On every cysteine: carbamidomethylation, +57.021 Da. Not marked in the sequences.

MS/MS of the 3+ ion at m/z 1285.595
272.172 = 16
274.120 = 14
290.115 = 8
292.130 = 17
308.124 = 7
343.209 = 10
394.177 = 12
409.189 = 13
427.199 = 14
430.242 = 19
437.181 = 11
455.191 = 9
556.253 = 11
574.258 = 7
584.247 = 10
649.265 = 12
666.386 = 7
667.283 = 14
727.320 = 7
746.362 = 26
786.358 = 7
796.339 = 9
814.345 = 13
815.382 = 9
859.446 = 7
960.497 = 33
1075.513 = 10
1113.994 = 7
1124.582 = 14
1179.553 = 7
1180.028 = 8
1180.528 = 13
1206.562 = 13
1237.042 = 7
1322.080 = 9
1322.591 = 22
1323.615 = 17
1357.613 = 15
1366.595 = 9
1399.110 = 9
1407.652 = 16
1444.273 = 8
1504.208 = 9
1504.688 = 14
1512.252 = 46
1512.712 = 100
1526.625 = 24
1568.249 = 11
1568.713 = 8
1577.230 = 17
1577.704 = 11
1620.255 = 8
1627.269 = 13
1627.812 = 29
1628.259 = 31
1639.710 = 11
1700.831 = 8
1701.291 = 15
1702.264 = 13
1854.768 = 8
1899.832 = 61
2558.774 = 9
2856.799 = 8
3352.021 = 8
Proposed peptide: FGSYFTEPLVAGLDDTNKPYICCMDTIGCVSAPR [99%]
Modifications: only the fixed ones; Molecular formula: C168H256N42O54S4; Share of listed intensity explained: 42%; Backbone bonds with an ion: 18 of 33; Measured neutral mass: 3853.763 Da; Residues the ladder does not order: F1-S3, T6-V10, G12-L13, D14-K18, P19-Y20, G28-V30, P33-R34
Peak assignments:
272.172 → y2
274.120 → b3-H2O
290.115 → internal-GSY-H2O
292.130 → b3
308.124 → internal-GSY
343.209 → y3
427.199 → a4
430.242 → y4
437.181 → b4-H2O
455.191 → b4
584.247 → b5-H2O
746.362 → y7
814.345 → b7-H2O
859.446 → y8
960.497 → y9
1075.513 → y10
1206.562 → y11
1237.042 → y21++
1322.080 → y23++
1322.591 → y23++ iso1
1357.613 → y24++
1366.595 → y12
1526.625 → y13
1627.269 → y29++
1639.710 → y14
1899.832 → y16

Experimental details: Apparently 1 µg total protein injected on a Q Exactive with a 12 cm column at room temperature; acetic acid may have been used in extraction. The digest was prepared with trypsin. Fragmentation: HCD.